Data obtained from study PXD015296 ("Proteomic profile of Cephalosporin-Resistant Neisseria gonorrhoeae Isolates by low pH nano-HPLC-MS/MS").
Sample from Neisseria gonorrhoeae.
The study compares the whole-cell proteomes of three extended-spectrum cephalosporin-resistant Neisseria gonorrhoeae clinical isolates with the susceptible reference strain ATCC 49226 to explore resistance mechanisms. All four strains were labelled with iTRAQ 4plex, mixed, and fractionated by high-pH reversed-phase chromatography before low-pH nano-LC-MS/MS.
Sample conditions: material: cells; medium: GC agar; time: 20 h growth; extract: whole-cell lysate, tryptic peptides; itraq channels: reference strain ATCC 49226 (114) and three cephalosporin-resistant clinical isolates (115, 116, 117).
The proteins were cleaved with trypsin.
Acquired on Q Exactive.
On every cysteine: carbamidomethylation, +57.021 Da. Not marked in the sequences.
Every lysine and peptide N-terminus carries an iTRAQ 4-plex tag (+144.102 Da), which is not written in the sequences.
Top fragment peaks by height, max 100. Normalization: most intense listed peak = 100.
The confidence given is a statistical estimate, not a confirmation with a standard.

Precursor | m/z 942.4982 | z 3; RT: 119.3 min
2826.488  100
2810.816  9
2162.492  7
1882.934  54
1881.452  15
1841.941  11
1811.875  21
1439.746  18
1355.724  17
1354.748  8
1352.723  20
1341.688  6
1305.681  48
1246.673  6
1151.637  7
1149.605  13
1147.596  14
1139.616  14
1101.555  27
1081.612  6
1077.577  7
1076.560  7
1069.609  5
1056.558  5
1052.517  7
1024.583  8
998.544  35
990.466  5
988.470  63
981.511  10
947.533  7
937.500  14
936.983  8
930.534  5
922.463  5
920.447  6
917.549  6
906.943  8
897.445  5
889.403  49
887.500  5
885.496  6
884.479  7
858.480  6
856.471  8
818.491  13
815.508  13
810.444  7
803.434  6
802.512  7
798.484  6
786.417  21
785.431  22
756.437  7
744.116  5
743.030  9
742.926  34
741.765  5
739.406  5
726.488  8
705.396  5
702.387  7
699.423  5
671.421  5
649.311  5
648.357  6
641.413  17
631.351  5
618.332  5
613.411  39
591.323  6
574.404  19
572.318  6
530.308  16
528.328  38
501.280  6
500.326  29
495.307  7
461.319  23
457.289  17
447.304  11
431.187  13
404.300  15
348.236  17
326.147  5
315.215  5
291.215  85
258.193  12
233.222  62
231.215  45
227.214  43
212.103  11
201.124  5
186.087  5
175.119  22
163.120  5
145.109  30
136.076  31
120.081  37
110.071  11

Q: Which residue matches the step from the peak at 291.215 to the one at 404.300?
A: The difference is 113.085, which corresponds to leucine or isoleucine (L/I), residue mass 113.084.

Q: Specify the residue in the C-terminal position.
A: Lysine, K.

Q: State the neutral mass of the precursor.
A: Computed: 2824.473 Da. Method: (m/z − 1.00728) × 3.

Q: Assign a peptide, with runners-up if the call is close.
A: VVNAIDNQPNNFGFAYDVELGIK
Assignment confidence: very strong

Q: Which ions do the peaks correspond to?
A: 291.215 = y(1) +K | 404.300 = y(2) +I | 461.319 = y(3) +G | 574.404 = y(4) +L | 802.512 = y(6) +VE | 917.549 = y(7) +D | 1151.637 = y(9) +AY | 1355.724 = y(11) +GF | 457.289 = b(3) +VVN | 528.328 = b(4) +A | 641.413 = b(5) +I | 756.437 = b(6) +D | 998.544 = b(8) +NQ | 739.406 = b(6)-NH3 | 981.511 = b(8)-NH3 | 1077.577 = b(9)-H2O | 1305.681 = b(11)-H2O | 613.411 = a(5) | 326.147 = int PNN | 120.081 = immonium F | 136.076 = immonium Y | 145.109 = whole tag

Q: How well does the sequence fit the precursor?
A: Error +3.1 ppm vs. calculated m/z 942.4953.

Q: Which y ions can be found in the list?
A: y1, y2, y3, y4, y6, y7, y9 and y11.

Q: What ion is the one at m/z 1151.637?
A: m/z 1151.637: y(9), the last 9 residues (AYDVELGIK), charge 1+.